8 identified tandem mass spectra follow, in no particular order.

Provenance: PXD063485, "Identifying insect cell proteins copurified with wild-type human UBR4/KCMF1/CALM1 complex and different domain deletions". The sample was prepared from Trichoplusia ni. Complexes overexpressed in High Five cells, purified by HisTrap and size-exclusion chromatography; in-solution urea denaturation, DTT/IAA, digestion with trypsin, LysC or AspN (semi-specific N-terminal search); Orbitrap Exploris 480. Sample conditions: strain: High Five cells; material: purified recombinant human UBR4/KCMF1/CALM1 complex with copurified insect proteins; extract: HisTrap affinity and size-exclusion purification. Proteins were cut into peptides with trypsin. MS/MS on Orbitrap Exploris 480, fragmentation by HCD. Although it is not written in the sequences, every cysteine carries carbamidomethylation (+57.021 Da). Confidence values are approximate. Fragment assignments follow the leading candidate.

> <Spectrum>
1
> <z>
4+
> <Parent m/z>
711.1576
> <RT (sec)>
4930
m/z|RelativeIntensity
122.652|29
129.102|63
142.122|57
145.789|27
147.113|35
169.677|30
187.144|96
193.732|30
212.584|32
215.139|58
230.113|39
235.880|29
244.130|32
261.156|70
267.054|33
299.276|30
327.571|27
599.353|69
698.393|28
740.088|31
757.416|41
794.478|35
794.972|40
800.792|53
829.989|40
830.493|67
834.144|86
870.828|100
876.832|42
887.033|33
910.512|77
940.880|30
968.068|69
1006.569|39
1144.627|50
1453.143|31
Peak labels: 147.113 y1 | 261.156 y2 | 599.353 y5 | 757.416 y7 | 794.478 y14^2 | 829.989 y15^2 | 968.068 y17^2 | 800.792 y21^3 | 215.139 b2 | 129.102 y1-H2O | 244.130 y2-NH3 | 187.144 a2 | 830.493 y15^2 M+1
Interpretation: LTQVLNTHYIAPHRLLLTGTPLQNK
Reliability: 0.90
Lower-ranked matches: none
Mods: none
Theoretical neutral mass: 2840.6025 Da
Intensity explained: 43%
Bond coverage: 9 of 24
Order not shown by the fragments: L1-T2, Q3-V4, L5-H8, Y9-I10, P12-T18, G19-T20, P21-Q23

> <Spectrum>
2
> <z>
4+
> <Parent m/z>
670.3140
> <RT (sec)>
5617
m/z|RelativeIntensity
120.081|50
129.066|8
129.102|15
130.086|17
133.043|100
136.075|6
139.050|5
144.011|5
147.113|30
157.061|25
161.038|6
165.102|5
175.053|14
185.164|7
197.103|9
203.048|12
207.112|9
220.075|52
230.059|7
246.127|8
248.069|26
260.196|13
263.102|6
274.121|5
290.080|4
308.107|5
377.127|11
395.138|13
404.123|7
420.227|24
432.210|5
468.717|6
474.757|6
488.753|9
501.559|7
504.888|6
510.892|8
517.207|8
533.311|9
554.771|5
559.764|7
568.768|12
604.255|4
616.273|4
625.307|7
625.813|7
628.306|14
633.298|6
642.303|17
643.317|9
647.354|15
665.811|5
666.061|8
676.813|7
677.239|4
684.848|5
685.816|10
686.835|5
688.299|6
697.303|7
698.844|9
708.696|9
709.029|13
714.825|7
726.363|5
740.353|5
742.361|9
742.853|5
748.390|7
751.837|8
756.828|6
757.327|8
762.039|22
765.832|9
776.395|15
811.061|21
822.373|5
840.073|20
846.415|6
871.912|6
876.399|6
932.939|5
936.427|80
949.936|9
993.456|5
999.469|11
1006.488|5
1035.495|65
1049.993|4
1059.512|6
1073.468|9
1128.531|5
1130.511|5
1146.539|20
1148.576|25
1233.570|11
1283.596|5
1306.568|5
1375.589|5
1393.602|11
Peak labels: 147.113 y1 | 260.196 y2 | 420.227 y3 | 533.311 y4 | 647.354 y5 | 776.395 y6 | 936.427 y7 | 468.717 y7^2 | 1035.495 y8 | 1148.576 y9 | 643.317 y10^2 | 686.835 y11^2 | 846.415 y14^2 | 708.696 y17^3 | 762.039 y18^3 | 811.061 y19^3 | 840.073 y20^3 | 248.069 b2 | 395.138 b3 | 604.255 b9^2 | 1306.568 b10 | 1393.602 b11 | 697.303 b11^2 | 765.832 b12^2 | 510.892 b12^3 | 822.373 b13^2 | 871.912 b14^2 | 1073.468 b17^2 | 129.102 y1-H2O | 130.086 y1-NH3 | 230.059 b2-H2O | 377.127 b3-H2O | 1375.589 b11-H2O | 688.299 b11-H2O^2 | 756.828 b12-H2O^2 | 757.327 b12-NH3^2 | 133.043 a1 | 220.075 a2 | 665.811 parent-H2O^4 | 666.061 parent-NH3^4 | 246.127 int(CL-CO) | 274.121 int(CL) | 290.080 int(CE) | 308.107 int(FC) | 404.123 int(CEN) | 517.207 int(CENL) | 120.081 imm F | 136.075 imm Y | 709.029 y17^3 M+1
Interpretation: CSFCLYRYGVSHLVCENLCIK
Reliability: 0.99
Lower-ranked matches: none
Mods: only the fixed ones
Theoretical neutral mass: 2677.2273 Da
Intensity explained: 67%
Bond coverage: 17 of 20
Order not shown by the fragments: L5-R7, Y8-G9

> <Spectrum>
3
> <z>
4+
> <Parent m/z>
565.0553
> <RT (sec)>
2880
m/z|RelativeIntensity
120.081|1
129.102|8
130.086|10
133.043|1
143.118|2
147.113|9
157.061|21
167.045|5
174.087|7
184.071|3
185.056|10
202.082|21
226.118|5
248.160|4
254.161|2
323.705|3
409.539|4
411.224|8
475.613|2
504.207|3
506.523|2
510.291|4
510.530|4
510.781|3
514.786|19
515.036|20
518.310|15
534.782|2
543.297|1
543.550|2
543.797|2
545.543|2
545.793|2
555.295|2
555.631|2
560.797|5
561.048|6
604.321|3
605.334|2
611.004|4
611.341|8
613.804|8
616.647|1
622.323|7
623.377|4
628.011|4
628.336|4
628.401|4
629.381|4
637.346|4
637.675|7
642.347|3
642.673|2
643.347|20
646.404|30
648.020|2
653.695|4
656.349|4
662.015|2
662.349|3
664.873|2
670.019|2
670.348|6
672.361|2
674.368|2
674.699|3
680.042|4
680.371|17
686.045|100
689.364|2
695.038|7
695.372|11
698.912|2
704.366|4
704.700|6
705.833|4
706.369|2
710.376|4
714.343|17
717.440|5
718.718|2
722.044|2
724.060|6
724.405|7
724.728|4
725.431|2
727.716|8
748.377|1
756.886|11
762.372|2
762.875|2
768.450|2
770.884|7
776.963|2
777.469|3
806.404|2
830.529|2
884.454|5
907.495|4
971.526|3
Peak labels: 147.113 y1 | 646.404 y5 | 323.705 y5^2 | 717.440 y6 | 830.529 y7 | 698.912 y12^2 | 776.963 y13^2 | 518.310 y13^3 | 611.004 y15^3 | 653.695 y16^3 | 686.045 y17^3 | 514.786 y17^4 | 724.060 y18^3 | 543.297 y18^4 | 202.082 b2 | 714.343 b12^2 | 770.884 b13^2 | 806.404 b14^2 | 622.323 b16^3 | 704.366 b18^3 | 129.102 y1-H2O | 130.086 y1-NH3 | 629.381 y5-NH3 | 768.450 y13-NH3^2 | 907.495 y15-NH3^2 | 971.526 y16-NH3^2 | 184.071 b2-H2O | 185.056 b2-NH3 | 705.833 b12-NH3^2 | 762.372 b13-NH3^2 | 174.087 a2 | 560.797 parent-NH3^4 | 226.118 int(PQ) | 254.161 int(RP) | 504.207 int(PQYD) | 120.081 imm F | 515.036 y17^4 M+1 | 543.550 y18^4 M+1 | 543.797 y18^4 M+2 | 561.048 parent-NH3^4 M+1 | 611.341 y15^3 M+1 | 704.700 b18^3 M+1 | 762.875 b13-NH3^2 M+1 | 777.469 y13^2 M+1
Interpretation: SNPQYDRPRQANLAPRFVK
Reliability: 0.99
Lower-ranked matches: none
Mods: none
Theoretical neutral mass: 2256.1876 Da
Intensity explained: 60%
Bond coverage: 11 of 18
Order not shown by the fragments: Y5-D6, P8-N12, P15-R16, F17-V18

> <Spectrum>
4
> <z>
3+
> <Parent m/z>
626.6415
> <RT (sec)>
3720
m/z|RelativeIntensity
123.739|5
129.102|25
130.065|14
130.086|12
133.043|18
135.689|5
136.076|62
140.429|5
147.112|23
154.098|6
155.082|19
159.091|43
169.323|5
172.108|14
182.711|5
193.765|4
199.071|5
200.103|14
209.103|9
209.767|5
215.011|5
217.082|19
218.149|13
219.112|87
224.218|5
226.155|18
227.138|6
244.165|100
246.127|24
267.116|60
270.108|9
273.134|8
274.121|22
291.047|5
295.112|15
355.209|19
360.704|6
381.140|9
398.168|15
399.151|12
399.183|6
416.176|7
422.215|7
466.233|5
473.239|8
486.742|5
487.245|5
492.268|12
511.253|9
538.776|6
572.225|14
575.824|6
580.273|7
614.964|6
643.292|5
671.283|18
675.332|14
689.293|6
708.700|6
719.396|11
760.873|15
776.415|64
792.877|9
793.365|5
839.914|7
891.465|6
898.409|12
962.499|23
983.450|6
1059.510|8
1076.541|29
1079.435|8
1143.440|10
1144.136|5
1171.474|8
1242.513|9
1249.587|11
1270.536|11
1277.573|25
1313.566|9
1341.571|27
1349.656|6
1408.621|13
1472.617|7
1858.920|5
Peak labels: 147.112 y1 | 218.149 y2 | 355.209 y3 | 492.268 y4 | 719.396 y7 | 776.415 y8 | 962.499 y9 | 1076.541 y10 | 538.776 y10^2 | 1349.656 y12 | 675.332 y12^2 | 839.914 y15^2 | 200.103 b2 | 416.176 b4 | 689.293 b6 | 129.102 y1-H2O | 130.086 y1-NH3 | 473.239 y9-NH3^2 | 1059.510 y10-NH3 | 270.108 b3-NH3 | 398.168 b4-H2O | 399.151 b4-NH3 | 511.253 b5-H2O | 671.283 b6-H2O | 898.409 b8-H2O | 172.108 a2 | 133.043 imm C(cam) | 159.091 imm W
Interpretation: QASEICINWGGGLHHAK
Reliability: 0.99
Lower-ranked matches: none
Mods: only the fixed ones
Theoretical neutral mass: 1876.9003 Da
Intensity explained: 36%
Bond coverage: 12 of 16
Order not shown by the fragments: Q1-A2, S3-E4, G11-L13

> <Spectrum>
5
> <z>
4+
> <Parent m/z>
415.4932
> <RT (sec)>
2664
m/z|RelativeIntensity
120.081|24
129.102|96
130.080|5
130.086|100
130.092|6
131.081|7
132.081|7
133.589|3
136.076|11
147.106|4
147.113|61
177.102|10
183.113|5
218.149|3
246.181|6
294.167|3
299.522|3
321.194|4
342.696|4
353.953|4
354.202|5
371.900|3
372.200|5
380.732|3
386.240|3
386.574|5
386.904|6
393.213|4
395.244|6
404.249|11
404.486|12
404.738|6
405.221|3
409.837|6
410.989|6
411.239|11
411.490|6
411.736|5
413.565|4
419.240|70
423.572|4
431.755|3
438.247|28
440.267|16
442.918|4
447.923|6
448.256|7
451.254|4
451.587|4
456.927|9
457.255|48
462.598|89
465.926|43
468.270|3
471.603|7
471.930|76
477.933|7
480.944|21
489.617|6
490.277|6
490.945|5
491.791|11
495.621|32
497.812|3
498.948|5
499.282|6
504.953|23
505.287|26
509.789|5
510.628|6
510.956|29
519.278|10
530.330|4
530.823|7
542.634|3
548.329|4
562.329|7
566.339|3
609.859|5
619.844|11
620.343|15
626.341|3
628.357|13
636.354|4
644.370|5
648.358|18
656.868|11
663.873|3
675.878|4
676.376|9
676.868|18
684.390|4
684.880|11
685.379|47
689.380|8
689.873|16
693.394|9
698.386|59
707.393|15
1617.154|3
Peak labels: 147.113 y1 | 246.181 y2 | 404.249 y4 | 519.278 y5 | 509.789 y9^2 | 372.200 b3 | 321.194 b5^2 | 299.522 b7^3 | 628.357 b10^2 | 419.240 b10^3 | 656.868 b11^2 | 438.247 b11^3 | 707.393 b12^2 | 471.930 b12^3 | 504.953 b13^3 | 129.102 y1-H2O | 130.086 y1-NH3 | 386.240 y4-H2O | 451.254 y8-H2O^2 | 440.267 b7-NH3^2 | 562.329 b9-NH3^2 | 619.844 b10-NH3^2 | 648.358 b11-NH3^2 | 698.386 b12-H2O^2 | 410.989 parent-H2O^4 | 411.239 parent-NH3^4 | 411.490 parent-NH3^4 M+1 | 505.287 b13^3 M+1 | 620.343 b10-NH3^2 M+1
Interpretation: TRNLRVRMLDGTVK
Reliability: 0.99
Lower-ranked matches: none
Mods: none
Theoretical neutral mass: 1657.9410 Da
Intensity explained: 51%
Bond coverage: 8 of 13
Order not shown by the fragments: T1-N3, L4-R5, V6-R7, M8-L9

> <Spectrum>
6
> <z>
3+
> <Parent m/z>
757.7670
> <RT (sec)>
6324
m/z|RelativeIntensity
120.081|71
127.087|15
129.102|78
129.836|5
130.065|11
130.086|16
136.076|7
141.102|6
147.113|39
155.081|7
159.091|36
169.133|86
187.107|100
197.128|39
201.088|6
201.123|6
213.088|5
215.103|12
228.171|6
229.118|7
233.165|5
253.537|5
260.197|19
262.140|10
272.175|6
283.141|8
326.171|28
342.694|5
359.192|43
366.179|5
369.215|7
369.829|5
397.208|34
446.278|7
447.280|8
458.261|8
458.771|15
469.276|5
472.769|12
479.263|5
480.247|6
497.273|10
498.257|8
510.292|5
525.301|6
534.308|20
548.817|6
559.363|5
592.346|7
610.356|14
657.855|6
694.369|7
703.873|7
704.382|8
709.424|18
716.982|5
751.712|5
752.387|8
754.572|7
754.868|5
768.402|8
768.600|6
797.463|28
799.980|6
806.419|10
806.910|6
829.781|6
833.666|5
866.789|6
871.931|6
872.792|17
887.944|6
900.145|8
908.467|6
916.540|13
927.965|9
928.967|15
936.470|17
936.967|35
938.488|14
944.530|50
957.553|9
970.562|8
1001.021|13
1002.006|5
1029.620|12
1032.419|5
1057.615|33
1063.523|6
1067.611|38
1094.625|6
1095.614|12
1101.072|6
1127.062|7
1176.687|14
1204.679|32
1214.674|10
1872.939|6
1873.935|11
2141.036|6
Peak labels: 147.113 y1 | 262.140 y2 | 359.192 y3 | 458.261 y4 | 970.562 y9 | 1067.611 y10 | 534.308 y10^2 | 1214.674 y11 | 797.463 b7 | 944.530 b8 | 472.769 b8^2 | 1057.615 b9 | 1204.679 b10 | 129.102 y1-H2O | 130.086 y1-NH3 | 525.301 y10-H2O^2 | 916.540 a8 | 1029.620 a9 | 1176.687 a10 | 283.141 int(PGQ) | 497.273 int(PGQTL) | 610.356 int(PGQTLL) | 120.081 imm F
Interpretation: LNRLATQFIFPGQTLLVPDK
Reliability: 0.90
Lower-ranked matches: none
Mods: none
Theoretical neutral mass: 2270.2787 Da
Intensity explained: 39%
Bond coverage: 9 of 19
Order not shown by the fragments: L1-Q7, G12-L16

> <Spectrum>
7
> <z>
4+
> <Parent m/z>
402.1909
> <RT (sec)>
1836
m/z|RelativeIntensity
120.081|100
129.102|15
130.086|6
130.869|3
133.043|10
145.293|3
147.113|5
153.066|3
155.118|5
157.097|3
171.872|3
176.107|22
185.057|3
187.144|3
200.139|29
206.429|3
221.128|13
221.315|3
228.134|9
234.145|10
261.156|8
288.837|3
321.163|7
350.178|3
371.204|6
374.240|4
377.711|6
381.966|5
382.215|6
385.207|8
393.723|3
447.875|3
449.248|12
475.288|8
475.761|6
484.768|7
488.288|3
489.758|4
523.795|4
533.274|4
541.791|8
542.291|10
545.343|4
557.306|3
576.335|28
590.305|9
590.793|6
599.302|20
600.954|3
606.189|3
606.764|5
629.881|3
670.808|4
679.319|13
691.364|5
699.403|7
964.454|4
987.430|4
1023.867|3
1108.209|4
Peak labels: 147.113 y1 | 234.145 y2 | 371.204 y3 | 449.248 y8^2 | 484.768 y9^2 | 541.791 y10^2 | 599.302 y11^2 | 679.319 y12^2 | 129.102 y1-H2O | 130.086 y1-NH3 | 475.761 y9-H2O^2 | 533.274 y10-NH3^2 | 590.793 y11-NH3^2 | 670.808 y12-NH3^2 | 221.128 a2 | 120.081 imm F | 133.043 imm C(cam) | 542.291 y10^2 M+1
Interpretation: FTCDNAGRLAEHSK
Reliability: 0.99
Lower-ranked matches: none
Mods: only the fixed ones
Theoretical neutral mass: 1604.7365 Da
Intensity explained: 50%
Bond coverage: 8 of 13
Order not shown by the fragments: F1-T2, G7-E11

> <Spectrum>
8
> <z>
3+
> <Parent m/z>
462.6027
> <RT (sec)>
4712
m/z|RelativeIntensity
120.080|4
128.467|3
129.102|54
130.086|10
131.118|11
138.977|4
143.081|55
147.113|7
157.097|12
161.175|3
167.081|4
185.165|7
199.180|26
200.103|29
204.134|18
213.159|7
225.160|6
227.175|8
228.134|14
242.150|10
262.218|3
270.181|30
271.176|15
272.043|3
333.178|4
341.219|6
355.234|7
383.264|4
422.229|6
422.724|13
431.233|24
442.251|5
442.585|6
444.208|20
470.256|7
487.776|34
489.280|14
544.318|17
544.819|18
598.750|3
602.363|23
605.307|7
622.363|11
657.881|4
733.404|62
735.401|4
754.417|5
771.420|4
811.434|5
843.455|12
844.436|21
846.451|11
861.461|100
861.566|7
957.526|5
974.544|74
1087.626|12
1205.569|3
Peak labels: 147.113 y1 | 204.134 y2 | 333.178 y3 | 489.280 y4 | 602.363 y5 | 733.404 y6 | 861.461 y7 | 431.233 y7^2 | 974.544 y8 | 487.776 y8^2 | 1087.626 y9 | 544.318 y9^2 | 622.363 y11^2 | 657.881 y12^2 | 143.081 b2 | 200.103 b3 | 129.102 y1-H2O | 130.086 y1-NH3 | 843.455 y7-H2O | 844.436 y7-NH3 | 422.229 y7-H2O^2 | 422.724 y7-NH3^2 | 957.526 y8-NH3 | 157.097 int(GV) | 185.165 int(VI-CO) | 199.180 int(IL-CO) | 213.159 int(VI) | 227.175 int(IL) | 228.134 int(AGV) | 242.150 int(LQ) | 270.181 int(GVI) | 341.219 int(AGVI) | 355.234 int(ILQ) | 383.264 int(GVIL) | 544.819 y9^2 M+1
Interpretation: AAGVILQMIREGK
Reliability: 0.99
Lower-ranked matches: none
Mods: none
Theoretical neutral mass: 1384.7861 Da
Intensity explained: 84%
Bond coverage: 12 of 12
Order not shown by the fragments: none